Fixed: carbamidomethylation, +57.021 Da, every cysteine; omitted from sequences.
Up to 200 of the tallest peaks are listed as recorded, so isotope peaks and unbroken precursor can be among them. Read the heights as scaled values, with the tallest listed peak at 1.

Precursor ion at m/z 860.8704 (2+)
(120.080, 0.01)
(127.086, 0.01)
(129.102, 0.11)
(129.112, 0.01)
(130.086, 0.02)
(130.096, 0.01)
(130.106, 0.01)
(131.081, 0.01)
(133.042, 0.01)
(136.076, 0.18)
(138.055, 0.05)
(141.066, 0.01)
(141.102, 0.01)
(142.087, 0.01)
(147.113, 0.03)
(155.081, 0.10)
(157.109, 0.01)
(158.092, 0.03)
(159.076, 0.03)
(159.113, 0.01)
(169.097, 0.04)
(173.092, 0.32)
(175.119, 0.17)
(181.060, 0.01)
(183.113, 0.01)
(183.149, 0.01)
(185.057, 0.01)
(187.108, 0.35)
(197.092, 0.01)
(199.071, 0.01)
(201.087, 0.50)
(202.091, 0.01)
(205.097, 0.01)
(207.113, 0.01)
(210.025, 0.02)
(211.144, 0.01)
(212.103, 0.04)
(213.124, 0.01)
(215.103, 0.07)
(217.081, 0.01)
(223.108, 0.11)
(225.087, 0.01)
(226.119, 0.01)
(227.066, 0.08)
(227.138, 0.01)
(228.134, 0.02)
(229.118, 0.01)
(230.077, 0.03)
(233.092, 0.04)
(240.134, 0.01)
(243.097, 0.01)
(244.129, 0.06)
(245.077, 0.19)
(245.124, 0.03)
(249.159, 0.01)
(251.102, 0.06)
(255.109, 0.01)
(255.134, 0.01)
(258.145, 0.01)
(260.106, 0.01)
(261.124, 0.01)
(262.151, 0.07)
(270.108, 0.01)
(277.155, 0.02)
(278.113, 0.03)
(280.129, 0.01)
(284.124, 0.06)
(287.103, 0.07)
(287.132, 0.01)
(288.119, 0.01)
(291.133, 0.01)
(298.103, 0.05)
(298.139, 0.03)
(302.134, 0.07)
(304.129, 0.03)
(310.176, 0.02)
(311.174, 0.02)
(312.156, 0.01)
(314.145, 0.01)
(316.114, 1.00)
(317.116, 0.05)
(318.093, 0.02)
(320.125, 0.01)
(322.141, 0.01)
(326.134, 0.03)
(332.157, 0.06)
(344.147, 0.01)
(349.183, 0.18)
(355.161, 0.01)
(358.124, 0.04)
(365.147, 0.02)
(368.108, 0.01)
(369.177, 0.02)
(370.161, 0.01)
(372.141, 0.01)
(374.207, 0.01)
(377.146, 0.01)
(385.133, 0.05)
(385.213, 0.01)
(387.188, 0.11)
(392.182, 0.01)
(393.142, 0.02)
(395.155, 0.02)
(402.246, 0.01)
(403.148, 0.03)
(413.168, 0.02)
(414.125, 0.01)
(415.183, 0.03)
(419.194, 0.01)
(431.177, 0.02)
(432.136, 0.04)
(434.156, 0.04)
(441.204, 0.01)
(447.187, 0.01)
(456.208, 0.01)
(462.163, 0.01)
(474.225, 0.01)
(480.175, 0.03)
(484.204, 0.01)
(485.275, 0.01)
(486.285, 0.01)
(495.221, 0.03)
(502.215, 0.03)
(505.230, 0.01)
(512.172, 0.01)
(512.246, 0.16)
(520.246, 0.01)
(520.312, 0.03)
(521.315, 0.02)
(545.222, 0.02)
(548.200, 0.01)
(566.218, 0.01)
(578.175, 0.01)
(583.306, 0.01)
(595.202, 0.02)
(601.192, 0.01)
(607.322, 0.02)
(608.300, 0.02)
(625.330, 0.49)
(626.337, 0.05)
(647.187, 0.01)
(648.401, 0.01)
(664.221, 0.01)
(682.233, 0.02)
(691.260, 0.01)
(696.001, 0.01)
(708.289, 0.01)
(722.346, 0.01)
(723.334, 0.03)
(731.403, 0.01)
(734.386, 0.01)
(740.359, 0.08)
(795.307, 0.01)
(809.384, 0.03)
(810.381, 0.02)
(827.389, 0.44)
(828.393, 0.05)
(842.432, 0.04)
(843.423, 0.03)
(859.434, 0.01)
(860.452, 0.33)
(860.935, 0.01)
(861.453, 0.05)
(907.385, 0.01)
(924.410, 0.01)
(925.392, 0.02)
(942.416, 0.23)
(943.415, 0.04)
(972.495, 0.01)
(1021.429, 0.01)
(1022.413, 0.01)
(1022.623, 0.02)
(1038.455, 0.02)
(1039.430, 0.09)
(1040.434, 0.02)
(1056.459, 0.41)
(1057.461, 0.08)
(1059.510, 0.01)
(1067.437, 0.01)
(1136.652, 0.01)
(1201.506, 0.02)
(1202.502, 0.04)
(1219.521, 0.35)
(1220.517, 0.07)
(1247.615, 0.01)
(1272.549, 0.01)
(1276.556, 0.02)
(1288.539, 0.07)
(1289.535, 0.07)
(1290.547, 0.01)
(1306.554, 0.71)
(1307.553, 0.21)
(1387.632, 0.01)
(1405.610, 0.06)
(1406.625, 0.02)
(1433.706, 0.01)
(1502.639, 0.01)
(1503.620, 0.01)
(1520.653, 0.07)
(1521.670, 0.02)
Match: AEDVSYNDSDLYSSR
ID confidence: 0.99
PTMs: none | Monoisotopic mass: 1719.7224 Da | Precursor mass error: +2.2 ppm | Matched intensity: 78% | Protein match: Pentapeptide repeat family protein (TDE_1228, Q73NC7) | Organism: Treponema denticola | Observed mass: 1719.726 Da
Assignments: imm R 129.11; imm Y 136.08; y1-18 157.11; y1-17 158.09; internal-VS-28 159.11; internal-VS-18 169.10; a2 173.09; y1 175.12; internal-VS 187.11; b2 201.09; b2 M+1 202.09; internal-DV 215.10; internal-ED-28 217.08; internal-SY-28 223.11; internal-ED-18 227.07; internal-DL 229.12; internal-ND 230.08; internal-SY-18 233.09; internal-ED 245.08; y2-17 245.12; internal-LY-28 249.16; internal-SY 251.10; y2 262.15; internal-LY 277.16; internal-YN 278.11; internal-DVS-18 284.12; a3 288.12; b3-18 298.10; internal-DVS 302.13; b3 316.11; b3 M+1 317.12; internal-DSD 318.09; internal-EDV-18 326.13; y3-17 332.16; internal-EDV 344.15; y3 349.18; internal-SYN 365.15; a4 387.19; internal-DLY 392.18; internal-YND 393.14; b4 415.18; internal-EDVS 431.18; internal-NDSD 432.14; internal-SYND 480.18; b5-18 484.20; y4-17 495.22; b5 502.22; y4 512.25; y5-18 607.32; y5-17 608.30; y5 625.33; y5 M+1 626.34; y6-18 722.35; y6-17 723.33; y6 740.36; y7-18 809.38; y7-18 M+1 810.38; y7 827.39; y7 M+1 828.39; y8-18 924.41; y8-17 925.39; y8 942.42; y8 M+1 943.42; y9-18 1038.46; y9-17 1039.43; y9-17 M+1 1040.43; y9 1056.46; y9 M+1 1057.46; y10-18 1201.51; y10-17 1202.50; y10 1219.52; y10 M+1 1220.52; y11-18 1288.54; y11-18 M+1 1289.54; y11-18 M+2 1290.55; y11 1306.55; y11 M+1 1307.55; y13-18 1502.64; y13-17 1503.62; y13 1520.65

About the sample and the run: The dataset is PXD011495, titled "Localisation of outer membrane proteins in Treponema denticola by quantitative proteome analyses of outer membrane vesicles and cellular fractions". Sample species: Treponema denticola ATCC 35405. Sample conditions: strain: ATCC 35405. The enzyme used for digestion was trypsin. Data acquired on Q Exactive.